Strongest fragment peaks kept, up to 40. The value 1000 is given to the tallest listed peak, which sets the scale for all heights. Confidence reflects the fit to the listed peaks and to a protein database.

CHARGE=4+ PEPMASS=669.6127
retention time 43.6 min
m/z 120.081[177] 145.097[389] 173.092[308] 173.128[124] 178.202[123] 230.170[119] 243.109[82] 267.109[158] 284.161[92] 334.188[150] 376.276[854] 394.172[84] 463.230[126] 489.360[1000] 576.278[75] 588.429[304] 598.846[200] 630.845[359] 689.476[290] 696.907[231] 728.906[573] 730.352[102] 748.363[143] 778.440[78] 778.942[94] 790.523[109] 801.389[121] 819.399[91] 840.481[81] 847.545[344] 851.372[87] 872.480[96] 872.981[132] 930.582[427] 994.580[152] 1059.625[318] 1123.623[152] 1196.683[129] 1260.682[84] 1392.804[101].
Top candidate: TAIGSFNGALSTVPVHEM[Oxidation]GTTVIK[TMT6plex]
Reliability: high, 99%
Modifications: oxidation on M18 and a TMT 6/10/11-plex tag on K24; Elemental formula: C115[13C]4H196N29[15N]O37S; Calculated monoisotopic mass: 2674.4203 Da; Share of listed intensity explained: 93%
Annotated peaks:
376.276,y1 +K[TMT6plex]
489.360,y2 +I
588.429,y3 +V
689.476,y4 +T
790.523,y5 +T
847.545,y6 +G
994.580,y7 +M[Oxidation]
1123.623,y8 +E
1260.682,y9 +H
630.845,y9++
728.906,y11++ +PV
778.440,y12++ +V
872.480,y14++ +ST
173.092,b2 +TA
748.363,b8
819.399,b9 +A
930.582,y7-CH4SO
1059.625,y8-CH4SO
1196.683,y9-CH4SO
598.846,y9-CH4SO++
1392.804,y11-CH4SO
696.907,y11-CH4SO++
840.481,y14-CH4SO++
730.352,b8-H2O
801.389,b9-H2O
145.097,a2
243.109,int. NGA
267.109,int. HE
334.188,int. PVH
463.230,int. PVHE
120.081,immonium F
230.170,intact tag
778.942,y12++ 13C
872.981,y14++ 13C

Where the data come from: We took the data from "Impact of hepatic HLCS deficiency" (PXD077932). Derived from Mus musculus. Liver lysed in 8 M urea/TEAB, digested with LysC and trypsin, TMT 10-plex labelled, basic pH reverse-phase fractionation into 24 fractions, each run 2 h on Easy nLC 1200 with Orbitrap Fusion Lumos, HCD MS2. The peptides result from digestion with trypsin. Fragmentation by HCD; spectra measured on Orbitrap Fusion Lumos.